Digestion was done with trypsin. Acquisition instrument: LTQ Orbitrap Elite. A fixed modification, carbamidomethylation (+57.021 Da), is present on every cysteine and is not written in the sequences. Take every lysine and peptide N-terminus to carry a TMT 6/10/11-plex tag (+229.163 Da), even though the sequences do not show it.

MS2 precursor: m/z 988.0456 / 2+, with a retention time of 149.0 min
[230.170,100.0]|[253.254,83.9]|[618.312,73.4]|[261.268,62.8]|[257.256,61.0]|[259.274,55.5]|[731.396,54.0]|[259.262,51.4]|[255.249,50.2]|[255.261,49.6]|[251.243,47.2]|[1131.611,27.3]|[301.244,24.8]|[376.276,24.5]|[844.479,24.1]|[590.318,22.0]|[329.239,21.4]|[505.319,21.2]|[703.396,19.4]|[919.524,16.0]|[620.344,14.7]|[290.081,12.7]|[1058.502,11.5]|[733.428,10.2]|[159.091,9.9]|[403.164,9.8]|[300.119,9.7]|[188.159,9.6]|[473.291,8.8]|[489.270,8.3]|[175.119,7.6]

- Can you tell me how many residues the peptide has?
  Residue count: 13.

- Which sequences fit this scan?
  VCELLPDSVIDEK
Certainty: secure

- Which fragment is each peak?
  376.276: y1 | 505.319: y2 | 620.344: y3 | 733.428: y4 | 919.524: y6 | 1131.611: y8 | 329.239: b1 | 489.270: b2 | 618.312: b3 | 731.396: b4 | 844.479: b5 | 301.244: a1 | 590.318: a3 | 703.396: a4 | 300.119: int(PDS) | 403.164: int(CEL) | 230.170: intact tag

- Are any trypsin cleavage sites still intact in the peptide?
  Missed cleavages: none.